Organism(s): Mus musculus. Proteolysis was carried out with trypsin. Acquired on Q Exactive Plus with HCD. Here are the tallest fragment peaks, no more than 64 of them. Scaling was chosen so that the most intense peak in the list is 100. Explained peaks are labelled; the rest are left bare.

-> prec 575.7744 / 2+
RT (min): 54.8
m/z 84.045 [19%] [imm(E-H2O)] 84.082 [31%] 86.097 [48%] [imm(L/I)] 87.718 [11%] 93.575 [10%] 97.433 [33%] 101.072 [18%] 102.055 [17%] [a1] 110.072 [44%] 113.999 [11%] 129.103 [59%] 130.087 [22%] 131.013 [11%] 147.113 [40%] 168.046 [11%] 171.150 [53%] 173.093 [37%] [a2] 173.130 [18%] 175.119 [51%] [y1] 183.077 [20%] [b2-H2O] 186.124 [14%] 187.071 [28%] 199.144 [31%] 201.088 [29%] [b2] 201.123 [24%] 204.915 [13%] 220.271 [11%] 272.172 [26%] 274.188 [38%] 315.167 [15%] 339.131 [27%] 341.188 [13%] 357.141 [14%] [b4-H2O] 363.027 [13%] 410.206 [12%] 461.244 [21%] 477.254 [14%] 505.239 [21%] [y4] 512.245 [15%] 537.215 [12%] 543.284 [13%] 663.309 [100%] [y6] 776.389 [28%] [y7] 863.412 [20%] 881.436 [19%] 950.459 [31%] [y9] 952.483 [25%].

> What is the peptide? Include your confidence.
  EASSLSANTDR, 0.99

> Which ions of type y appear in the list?
y1, y4, y6, y7 and y9.

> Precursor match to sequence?
By calculation the m/z is 575.7704, which means an error of +7.0 ppm.

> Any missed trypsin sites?
No missed sites.